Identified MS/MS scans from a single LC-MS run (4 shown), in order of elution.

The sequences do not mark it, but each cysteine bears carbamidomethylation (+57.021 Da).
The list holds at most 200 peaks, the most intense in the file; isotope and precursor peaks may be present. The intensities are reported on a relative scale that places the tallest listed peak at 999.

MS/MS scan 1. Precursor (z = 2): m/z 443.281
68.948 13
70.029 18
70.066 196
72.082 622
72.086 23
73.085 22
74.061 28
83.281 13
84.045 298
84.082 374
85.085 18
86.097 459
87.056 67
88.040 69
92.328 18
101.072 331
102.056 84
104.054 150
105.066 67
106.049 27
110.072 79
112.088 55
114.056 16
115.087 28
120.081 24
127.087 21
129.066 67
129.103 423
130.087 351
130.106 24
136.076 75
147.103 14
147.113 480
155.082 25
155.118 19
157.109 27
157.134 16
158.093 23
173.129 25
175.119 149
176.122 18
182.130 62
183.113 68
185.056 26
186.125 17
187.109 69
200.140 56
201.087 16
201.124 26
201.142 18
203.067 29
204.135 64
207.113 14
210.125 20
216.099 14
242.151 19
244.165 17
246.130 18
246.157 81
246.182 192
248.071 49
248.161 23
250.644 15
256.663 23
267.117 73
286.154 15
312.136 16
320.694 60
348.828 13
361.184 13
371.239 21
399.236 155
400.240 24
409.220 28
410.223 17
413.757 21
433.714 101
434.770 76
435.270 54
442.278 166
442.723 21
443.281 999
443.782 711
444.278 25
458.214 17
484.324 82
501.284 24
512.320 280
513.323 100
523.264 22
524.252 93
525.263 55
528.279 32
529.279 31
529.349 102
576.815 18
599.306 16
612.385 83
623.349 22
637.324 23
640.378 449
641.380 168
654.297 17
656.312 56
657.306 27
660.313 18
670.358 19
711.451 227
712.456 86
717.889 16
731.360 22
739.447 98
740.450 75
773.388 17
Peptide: REILQVK, 0.85 or anything else, 0.15
Interpreted peaks: 443.281 p++, 443.782 p++ isotope, 72.082 Imm-V, 147.113 y(1), 86.097 Imm-L/I, 640.378 b(5), 129.103 y(1)-H2O, 84.082 Imm-K-NH3, 130.087 y(1)-NH3, 101.072 Imm-Q, 84.045 Imm-E-H2O, 512.320 b(4), 711.451 a(6), 246.182 y(2), 641.380 b(5) isotope, 399.236 b(3), 513.323 b(4) isotope, 739.447 b(6), 712.456 a(6) isotope, 102.056 Imm-E, 612.385 a(5), 484.324 a(4), 434.770 p-NH3++, 740.450 b(6) isotope, 320.694 b(5)++, 112.088 Imm-R-NH3, 435.270 p-NH3++ isotope, 400.240 b(3) isotope, 130.106 y(1)-H2O isotope, 256.663 b(4)++, 73.085 Imm-V isotope, 623.349 b(5)-NH3, 371.239 a(3), 242.151 int(LQ), 85.085 Imm-K-NH3 isotope, 244.165 y(4)++, 286.154 b(2)

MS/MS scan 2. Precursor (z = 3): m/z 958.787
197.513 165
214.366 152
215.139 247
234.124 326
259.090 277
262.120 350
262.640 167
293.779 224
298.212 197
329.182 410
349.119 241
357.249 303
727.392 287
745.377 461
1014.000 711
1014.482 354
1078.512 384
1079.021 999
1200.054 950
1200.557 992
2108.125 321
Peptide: TLNFNEEGDAEEAMVDNWRPAQPLK, 0.90
Interpreted peaks: 1200.557 y(21)++ isotope, 1200.054 y(21)++, 1014.000 y(18)++, 329.182 b(3), 1078.512 y(19)++, 357.249 y(3), 215.139 b(2)

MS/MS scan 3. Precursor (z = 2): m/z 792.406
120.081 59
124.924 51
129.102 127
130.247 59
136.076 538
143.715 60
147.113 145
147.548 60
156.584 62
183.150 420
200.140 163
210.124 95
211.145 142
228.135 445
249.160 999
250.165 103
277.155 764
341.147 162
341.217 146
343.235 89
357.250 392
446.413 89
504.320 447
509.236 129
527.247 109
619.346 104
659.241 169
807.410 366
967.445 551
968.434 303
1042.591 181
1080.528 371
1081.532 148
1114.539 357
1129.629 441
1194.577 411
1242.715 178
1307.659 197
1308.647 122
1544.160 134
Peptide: YLINLCGMDFPIK, 0.99
Interpreted peaks: 249.160 a(2), 277.155 b(2), 967.445 y(8), 136.076 Imm-Y, 504.320 y(4), 228.135 int(IN), 183.150 int(PI-CO), 1194.577 y(10), 357.250 y(3), 1080.528 y(9), 807.410 y(7), 1307.659 y(11), 200.140 int(IN-CO), 1081.532 y(9) isotope, 341.217 int(LIN), 147.113 y(1), 211.145 int(PI), 129.102 y(1)-H2O, 619.346 y(5), 250.165 a(2) isotope, 120.081 Imm-F

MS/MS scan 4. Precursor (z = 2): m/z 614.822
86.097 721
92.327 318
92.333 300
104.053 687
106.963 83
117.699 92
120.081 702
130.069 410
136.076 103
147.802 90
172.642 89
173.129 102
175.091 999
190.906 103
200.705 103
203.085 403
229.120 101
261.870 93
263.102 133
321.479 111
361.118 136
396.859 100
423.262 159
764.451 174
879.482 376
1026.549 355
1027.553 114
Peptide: MAFDLIDYLK, 0.90
Interpreted peaks: 175.091 a(2), 86.097 Imm-L/I, 120.081 Imm-F, 104.053 Imm-M, 203.085 b(2), 879.482 y(7), 1026.549 y(8), 764.451 y(6), 423.262 y(3), 263.102 int(FD), 1027.553 y(8) isotope, 136.076 Imm-Y, 229.120 int(DL)

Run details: Source species: Mus musculus. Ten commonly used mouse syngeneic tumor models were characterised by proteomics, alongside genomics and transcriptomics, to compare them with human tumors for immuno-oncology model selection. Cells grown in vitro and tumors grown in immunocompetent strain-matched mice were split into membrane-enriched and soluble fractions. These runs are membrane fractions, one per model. The sample: strain: RENCA; tumor type: renal cancer; extract: membrane-enriched fraction. Protease used: trypsin. The instrument in this experiment was Q Exactive; ions were fragmented by HCD.